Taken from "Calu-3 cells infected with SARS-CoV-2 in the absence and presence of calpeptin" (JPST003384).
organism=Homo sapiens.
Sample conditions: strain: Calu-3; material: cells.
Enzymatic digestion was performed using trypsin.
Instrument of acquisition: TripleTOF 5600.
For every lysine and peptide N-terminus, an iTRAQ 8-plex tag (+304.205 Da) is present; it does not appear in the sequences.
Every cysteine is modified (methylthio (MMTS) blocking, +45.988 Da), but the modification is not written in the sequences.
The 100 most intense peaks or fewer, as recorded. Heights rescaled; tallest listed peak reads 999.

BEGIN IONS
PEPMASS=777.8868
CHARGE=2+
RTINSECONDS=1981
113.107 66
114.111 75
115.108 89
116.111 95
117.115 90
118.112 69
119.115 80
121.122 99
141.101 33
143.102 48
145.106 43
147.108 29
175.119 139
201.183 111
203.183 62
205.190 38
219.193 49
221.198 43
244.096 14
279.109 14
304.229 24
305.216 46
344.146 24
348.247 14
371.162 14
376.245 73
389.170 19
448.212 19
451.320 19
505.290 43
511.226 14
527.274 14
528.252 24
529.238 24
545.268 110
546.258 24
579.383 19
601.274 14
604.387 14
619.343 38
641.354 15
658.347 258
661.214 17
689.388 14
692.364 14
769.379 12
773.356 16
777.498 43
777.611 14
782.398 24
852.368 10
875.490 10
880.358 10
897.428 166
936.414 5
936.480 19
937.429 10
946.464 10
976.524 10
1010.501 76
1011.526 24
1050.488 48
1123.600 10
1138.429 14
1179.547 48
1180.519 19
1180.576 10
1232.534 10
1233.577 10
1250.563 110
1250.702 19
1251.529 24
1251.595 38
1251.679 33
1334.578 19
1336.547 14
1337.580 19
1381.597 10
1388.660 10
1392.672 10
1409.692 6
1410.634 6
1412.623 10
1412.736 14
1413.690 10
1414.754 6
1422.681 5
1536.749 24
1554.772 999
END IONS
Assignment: AENYDIPSADR
Est. probability: 99%
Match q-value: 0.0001
Organism: Homo sapiens
Measured neutral mass: 1553.759 Da
Order not fixed by the main ion series: S8-D10
Explained peaks: [(113.107, "reporter"), (114.111, "reporter"), (115.108, "reporter"), (116.111, "reporter"), (117.115, "reporter"), (118.112, "reporter"), (119.115, "reporter"), (121.122, "reporter"), (175.119, "y1"), (376.245, "b1"), (448.212, "y4"), (505.290, "b2"), (528.252, "y5-NH3"), (545.268, "y5"), (619.343, "b3"), (658.347, "y6"), (769.379, "p-NH3++"), (782.398, "b4"), (897.428, "b5"), (1010.501, "b6"), (1050.488, "y9"), (1179.547, "y10"), (1554.772, "p")]